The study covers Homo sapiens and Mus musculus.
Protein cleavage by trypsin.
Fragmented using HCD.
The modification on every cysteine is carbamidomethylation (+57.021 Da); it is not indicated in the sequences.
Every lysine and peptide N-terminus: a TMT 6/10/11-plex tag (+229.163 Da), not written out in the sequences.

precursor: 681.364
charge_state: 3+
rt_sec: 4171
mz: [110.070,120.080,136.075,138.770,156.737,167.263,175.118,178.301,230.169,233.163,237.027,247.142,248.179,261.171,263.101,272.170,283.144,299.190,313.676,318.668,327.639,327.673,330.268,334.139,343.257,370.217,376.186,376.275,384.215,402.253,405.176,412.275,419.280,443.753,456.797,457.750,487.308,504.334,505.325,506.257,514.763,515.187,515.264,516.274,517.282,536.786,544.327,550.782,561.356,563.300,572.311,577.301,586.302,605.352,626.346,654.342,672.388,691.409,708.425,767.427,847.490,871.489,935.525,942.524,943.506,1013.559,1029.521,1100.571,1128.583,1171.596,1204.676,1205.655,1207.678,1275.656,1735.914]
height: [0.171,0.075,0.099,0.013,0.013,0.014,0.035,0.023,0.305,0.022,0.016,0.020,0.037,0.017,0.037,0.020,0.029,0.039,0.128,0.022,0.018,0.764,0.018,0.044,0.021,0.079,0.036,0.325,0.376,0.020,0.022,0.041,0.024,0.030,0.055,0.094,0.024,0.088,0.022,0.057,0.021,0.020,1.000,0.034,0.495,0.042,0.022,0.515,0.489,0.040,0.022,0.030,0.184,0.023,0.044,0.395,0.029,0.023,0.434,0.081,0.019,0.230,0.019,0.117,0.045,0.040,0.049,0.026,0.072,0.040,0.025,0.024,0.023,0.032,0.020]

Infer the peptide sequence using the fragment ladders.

In neutral form, the 3+ precursor at m/z 681.364 has a mass of 2041.070 Da.

In the y series, reading runs from the C-terminus and begins at water plus a proton (19.018):
y1 376.275: +357.257 = K(+229.16)
y2 504.334: +128.059 = Q
y3 561.356: +57.022 = G
y4 708.425: +147.069 = F
y5 871.489: +163.064 = Y
y6 942.524: +71.035 = A
y7 1013.559: +71.035 = A
y8 1128.583: +115.024 = D
y9 1275.656: +147.073 = F
The gap from the last y ion to the whole peptide (MH+) is 766.42, which corresponds to an open gap

Starting from a proton (1.007), the b series reads from the N-terminus:
b2 402.253: +401.246 = a gap, perhaps A + T, after taking off the terminal +229.16
b3 517.282: +115.029 = D
b4 654.342: +137.060 = H
b5 767.427: +113.085 = L/I
b7 1029.521: +262.094 = a gap, perhaps D + F, or M + M
b9 1171.596: +142.075 = tentatively A + A

These singly charged ions give only part of the sequence: <gap 401.246>DHLFDAAYFGQK. L = Leu or Ile.

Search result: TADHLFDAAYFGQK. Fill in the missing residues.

401.246: (tmt)-TA, 401.248 by calculation
Its calculated mass is 2041.067 Da, and the precursor gives 2041.070.

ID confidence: confident, 99%
Assigned peaks: {"y1+": 376.28, "y2+": 504.33, "y3+": 561.36, "y4+": 708.43, "y5+": 871.49, "y6+": 942.52, "y7+": 1013.56, "y8+": 1128.58, "y9+": 1275.66, "b2+": 402.25, "b3+": 517.28, "b4+": 654.34, "b4++": 327.67, "b5+": 767.43, "b5++": 384.22, "b6++": 457.75, "b7+": 1029.52, "b7++": 515.26, "b8++": 550.78, "b9+": 1171.60, "b9++": 586.30, "y2-NH3+": 487.31, "y3-NH3+": 544.33, "b4-H2O++": 318.67, "b7-H2O++": 506.26, "b9-H2O++": 577.30, "a4+": 626.35, "int(FD)": 263.10, "int(FDA)": 334.14, "int(LFD)": 376.19, "int(FDAA)": 405.18, "immonium H": 110.07, "immonium F": 120.08, "immonium Y": 136.08, "whole tag": 230.17}